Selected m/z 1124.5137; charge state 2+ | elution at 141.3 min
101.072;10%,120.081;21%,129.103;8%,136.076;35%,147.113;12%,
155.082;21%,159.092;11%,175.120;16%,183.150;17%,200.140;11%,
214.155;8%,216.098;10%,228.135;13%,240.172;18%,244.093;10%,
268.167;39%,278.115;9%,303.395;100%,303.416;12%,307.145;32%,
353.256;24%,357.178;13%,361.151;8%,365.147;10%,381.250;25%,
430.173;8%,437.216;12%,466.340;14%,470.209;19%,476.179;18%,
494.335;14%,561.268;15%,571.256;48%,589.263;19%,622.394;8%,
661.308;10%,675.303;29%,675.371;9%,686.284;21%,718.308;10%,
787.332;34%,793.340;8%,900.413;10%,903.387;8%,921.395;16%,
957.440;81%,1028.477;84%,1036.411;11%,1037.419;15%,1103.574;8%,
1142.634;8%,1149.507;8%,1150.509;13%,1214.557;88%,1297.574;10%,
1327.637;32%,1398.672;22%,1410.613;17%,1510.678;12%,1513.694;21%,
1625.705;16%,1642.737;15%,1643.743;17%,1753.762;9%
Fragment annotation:
- a2, 101.072
- y1-H2O, 129.103
- Y immonium, 136.076
- y1, 147.113
- W immonium, 159.092
- int(NL-CO), 200.140
- b3, 216.098
- int(NL), 228.135
- int(YN), 278.115
- y2, 307.145
- int(NLE), 357.178
- b4-H2O, 361.151
- int(SYN), 365.147
- y3, 470.209
- b5-NH3, 476.179
- y4, 571.256
- b6-NH3, 589.263
- y5, 686.284
- b7-NH3, 718.308
- y6, 787.332
- y7, 900.413
- b9-H2O, 903.387
- b9, 921.395
- y8, 957.440
- y9, 1028.477
- y10, 1214.557
- y11, 1327.637
- y12, 1398.672
- y13, 1513.694
- y14-NH3, 1625.705
- y14, 1642.737
- y14 M+1, 1643.743
Peptide matches:
1. GASYNLEDALWAGLTDTYC(cam)K (fairly confident)
Elemental formula: C99H146N24O34S
Calculated monoisotopic mass: 2247.0154 Da
Precursor mass error: -1.1 ppm
Matched intensity: 58%
Precursor neutral mass: 2247.013 Da
Specificity: one end was not made by the enzyme

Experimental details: The sample was obtained from Drosophila melanogaster. The digestion used trypsin. The fragmentation method was HCD.